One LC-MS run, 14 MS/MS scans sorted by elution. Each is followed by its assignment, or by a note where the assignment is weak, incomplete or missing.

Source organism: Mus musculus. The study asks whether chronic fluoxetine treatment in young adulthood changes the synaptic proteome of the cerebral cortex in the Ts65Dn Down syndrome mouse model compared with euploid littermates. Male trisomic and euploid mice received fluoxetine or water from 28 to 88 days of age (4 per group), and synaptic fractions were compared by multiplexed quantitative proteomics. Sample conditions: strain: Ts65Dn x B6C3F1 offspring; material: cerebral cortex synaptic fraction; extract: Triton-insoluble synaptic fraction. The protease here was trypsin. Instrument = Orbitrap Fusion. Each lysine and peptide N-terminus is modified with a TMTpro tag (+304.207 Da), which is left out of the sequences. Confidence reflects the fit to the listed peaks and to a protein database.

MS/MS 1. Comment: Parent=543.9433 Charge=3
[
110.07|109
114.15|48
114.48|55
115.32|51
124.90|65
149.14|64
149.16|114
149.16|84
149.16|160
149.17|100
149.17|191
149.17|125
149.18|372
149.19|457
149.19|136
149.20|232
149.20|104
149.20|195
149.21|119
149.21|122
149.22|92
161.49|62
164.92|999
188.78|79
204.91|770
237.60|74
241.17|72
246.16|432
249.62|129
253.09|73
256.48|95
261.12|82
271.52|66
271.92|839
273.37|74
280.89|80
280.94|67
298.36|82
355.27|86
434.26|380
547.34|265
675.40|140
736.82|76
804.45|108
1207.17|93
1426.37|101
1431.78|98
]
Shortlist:
1. ELQEAQEHDAR (confidence 75%)
Neutral mass: 1628.808 Da
Identified fragments: immonium H = 110.07, y2 = 246.16, y4 2+ = 249.62, b1 = 434.26, b2 = 547.34, b3 = 675.40, b4 = 804.45

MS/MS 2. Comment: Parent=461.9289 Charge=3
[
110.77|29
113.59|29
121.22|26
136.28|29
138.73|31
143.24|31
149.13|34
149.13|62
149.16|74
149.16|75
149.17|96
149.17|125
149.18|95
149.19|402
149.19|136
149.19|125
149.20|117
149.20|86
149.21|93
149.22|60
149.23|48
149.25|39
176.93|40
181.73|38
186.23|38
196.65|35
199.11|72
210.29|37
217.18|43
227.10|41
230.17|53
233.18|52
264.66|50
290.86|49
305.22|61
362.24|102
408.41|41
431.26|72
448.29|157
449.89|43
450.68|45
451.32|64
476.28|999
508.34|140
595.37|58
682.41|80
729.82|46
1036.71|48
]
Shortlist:
1. GNPESSGK (confidence 90%)
Modifications: only the fixed ones
Precursor error: -0.2 ppm
Neutral mass: 1382.765 Da
Order not shown by the fragments: P3-E4
Identified fragments: tag ion = 305.22, b1 = 362.24, a2 = 448.29, y1 = 451.32, b2 = 476.28, y2 = 508.34, y3 = 595.37, y4 = 682.41

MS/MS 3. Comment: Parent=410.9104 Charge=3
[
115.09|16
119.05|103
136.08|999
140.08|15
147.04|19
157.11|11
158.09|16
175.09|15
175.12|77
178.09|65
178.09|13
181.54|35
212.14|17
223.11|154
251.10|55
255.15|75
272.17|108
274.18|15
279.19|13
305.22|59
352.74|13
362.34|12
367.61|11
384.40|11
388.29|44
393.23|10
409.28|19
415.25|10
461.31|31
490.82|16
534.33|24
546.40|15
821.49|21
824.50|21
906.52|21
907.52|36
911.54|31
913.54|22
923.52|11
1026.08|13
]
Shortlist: unidentified
Neutral mass: 1229.709 Da

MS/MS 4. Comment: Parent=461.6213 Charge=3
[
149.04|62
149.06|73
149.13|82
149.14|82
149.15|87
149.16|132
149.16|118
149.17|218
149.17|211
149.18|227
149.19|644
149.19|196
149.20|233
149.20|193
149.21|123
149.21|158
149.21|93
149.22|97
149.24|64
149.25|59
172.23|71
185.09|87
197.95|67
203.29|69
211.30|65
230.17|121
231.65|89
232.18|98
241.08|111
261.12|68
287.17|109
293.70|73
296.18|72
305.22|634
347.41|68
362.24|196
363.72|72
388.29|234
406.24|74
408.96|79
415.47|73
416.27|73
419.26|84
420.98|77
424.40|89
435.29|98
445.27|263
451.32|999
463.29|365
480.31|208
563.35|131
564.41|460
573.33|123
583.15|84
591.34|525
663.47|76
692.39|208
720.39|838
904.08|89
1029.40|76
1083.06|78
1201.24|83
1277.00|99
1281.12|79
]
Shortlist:
1. GTQEVLK (confidence 90%)
Modifications: only the fixed ones
Precursor error: -0.4 ppm
Neutral mass: 1381.842 Da
Order not shown by the fragments: none
Identified fragments: tag ion = 305.22, b1 = 362.24, a2 = 435.29, b2-H2O = 445.27, y1 = 451.32, b2 = 463.29, a3 = 563.35, y2 = 564.41, b3-H2O = 573.33, b3 = 591.34, y3 = 663.47, a4 = 692.39, b4 = 720.39

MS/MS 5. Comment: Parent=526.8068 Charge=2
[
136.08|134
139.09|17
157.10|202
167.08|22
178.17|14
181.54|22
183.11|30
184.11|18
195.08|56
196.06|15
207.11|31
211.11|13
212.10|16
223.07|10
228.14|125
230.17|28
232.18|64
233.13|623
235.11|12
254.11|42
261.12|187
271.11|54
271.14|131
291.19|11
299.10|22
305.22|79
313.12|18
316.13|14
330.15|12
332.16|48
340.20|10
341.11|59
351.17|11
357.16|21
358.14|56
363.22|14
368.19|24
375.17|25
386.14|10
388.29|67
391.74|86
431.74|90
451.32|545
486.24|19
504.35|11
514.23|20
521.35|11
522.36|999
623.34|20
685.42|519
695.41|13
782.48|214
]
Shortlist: unidentified
Neutral mass: 1051.599 Da

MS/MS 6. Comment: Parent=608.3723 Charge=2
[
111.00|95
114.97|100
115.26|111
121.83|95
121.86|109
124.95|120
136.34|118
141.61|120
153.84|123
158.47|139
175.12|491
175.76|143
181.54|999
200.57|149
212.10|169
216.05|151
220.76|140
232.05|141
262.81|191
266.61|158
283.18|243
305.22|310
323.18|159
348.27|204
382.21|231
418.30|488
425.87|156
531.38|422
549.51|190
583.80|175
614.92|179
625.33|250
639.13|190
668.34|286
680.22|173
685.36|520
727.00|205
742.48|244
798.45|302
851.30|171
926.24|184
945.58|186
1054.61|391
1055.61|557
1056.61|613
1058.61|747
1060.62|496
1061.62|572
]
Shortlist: none found
Neutral mass: 1214.730 Da

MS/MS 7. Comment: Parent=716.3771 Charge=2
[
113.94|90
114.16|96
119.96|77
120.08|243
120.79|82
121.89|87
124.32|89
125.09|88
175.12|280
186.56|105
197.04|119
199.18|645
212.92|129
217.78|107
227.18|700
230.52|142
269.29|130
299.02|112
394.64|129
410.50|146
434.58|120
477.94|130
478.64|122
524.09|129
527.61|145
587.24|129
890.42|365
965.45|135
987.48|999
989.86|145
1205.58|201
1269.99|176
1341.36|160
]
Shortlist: unidentified
Neutral mass: 1430.740 Da

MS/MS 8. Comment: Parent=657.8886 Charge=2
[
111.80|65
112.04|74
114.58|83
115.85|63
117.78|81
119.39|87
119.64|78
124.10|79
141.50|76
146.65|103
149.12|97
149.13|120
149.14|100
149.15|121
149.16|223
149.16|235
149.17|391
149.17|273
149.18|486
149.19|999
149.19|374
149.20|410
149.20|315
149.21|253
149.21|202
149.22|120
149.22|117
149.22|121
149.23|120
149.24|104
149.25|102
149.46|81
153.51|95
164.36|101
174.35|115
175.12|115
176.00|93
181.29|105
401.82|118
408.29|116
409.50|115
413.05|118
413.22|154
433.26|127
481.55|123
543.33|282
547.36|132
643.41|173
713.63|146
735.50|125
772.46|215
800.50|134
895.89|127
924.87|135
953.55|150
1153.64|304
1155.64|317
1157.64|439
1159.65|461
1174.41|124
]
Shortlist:
1. GPLAELPSAR (confidence 65%)
Neutral mass: 1313.763 Da
Identified fragments: y1 = 175.12, y4-NH3 = 413.22, y5 = 543.33, b4 = 643.41, b5 = 772.46, y9 = 953.55

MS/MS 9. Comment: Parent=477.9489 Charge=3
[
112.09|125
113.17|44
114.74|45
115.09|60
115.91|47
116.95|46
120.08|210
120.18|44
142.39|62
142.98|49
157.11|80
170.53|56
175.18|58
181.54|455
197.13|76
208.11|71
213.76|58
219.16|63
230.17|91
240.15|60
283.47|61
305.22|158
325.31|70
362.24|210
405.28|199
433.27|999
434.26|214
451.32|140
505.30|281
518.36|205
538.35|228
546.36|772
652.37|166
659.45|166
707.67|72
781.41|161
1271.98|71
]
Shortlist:
1. EAFEISK (confidence 95%)
Modifications: only the fixed ones
Precursor error: -1.2 ppm
Neutral mass: 1430.825 Da
Order not shown by the fragments: none
Identified fragments: immonium F = 120.08, tag ion = 305.22, b1 = 434.26, y1 = 451.32, b2 = 505.30, y2 = 538.35, b3 = 652.37, b4 = 781.41

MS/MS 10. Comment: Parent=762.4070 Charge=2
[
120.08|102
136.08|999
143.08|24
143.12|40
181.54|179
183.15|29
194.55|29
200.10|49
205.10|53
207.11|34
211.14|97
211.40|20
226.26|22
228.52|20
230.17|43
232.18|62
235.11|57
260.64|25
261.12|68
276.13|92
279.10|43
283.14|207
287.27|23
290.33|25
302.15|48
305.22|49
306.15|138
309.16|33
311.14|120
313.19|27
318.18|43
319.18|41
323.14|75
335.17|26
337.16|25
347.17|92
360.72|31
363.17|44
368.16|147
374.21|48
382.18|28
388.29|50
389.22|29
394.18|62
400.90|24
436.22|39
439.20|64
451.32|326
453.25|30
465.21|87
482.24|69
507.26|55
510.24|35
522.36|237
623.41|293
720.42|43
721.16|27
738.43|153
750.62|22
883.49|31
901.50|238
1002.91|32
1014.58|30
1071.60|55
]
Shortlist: unknown
Neutral mass: 1522.799 Da

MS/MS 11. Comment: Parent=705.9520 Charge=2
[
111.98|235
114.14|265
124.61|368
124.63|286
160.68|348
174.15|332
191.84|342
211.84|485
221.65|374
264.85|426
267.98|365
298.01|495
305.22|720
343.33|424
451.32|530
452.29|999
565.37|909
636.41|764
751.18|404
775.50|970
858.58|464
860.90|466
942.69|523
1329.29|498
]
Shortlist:
1. FLAPNLK (confidence 30%)
Neutral mass: 1409.889 Da
Identified fragments: tag ion = 305.22, y1 = 451.32, b1 = 452.29, b2 = 565.37, b3 = 636.41, y4 = 775.50

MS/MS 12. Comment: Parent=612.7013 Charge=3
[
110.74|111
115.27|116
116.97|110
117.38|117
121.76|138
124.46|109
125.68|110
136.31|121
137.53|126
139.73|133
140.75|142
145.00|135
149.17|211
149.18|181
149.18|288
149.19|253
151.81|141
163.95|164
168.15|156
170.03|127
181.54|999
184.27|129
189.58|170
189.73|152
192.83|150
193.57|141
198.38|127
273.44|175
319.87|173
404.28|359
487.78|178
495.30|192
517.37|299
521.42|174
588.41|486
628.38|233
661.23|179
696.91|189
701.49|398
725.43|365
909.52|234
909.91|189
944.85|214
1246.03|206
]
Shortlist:
1. VLALPEPSPAAPTLR (confidence 90%)
Modifications: only the fixed ones
Precursor error: -1.1 ppm
Neutral mass: 1835.082 Da
Order not shown by the fragments: P5-E6, P7-S8, A10-R15
Identified fragments: b1 = 404.28, b2 = 517.37, b3 = 588.41, y6 = 628.38, b4 = 701.49, y7 = 725.43, y9 = 909.52

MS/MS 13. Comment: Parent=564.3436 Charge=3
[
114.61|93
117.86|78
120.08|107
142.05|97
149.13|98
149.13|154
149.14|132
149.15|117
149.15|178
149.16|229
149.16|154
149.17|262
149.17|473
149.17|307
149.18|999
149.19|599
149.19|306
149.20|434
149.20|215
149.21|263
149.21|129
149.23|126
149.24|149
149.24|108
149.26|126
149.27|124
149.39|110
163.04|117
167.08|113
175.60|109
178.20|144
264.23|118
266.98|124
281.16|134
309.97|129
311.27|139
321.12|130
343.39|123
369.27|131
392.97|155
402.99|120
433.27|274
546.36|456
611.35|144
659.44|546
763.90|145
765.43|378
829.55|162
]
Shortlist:
1. GALLLGPPGCGK (confidence 80%)
Neutral mass: 1690.009 Da
Identified fragments: b2 = 433.27, b3 = 546.36, y3 = 611.35, b4 = 659.44, y5 = 765.43, b6 = 829.55

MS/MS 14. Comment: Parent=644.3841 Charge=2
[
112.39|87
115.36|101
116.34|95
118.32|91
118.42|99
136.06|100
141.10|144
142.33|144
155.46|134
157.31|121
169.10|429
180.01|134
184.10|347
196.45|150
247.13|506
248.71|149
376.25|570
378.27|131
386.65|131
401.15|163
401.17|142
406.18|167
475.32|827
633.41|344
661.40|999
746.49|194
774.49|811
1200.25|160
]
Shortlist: unknown
Neutral mass: 1286.754 Da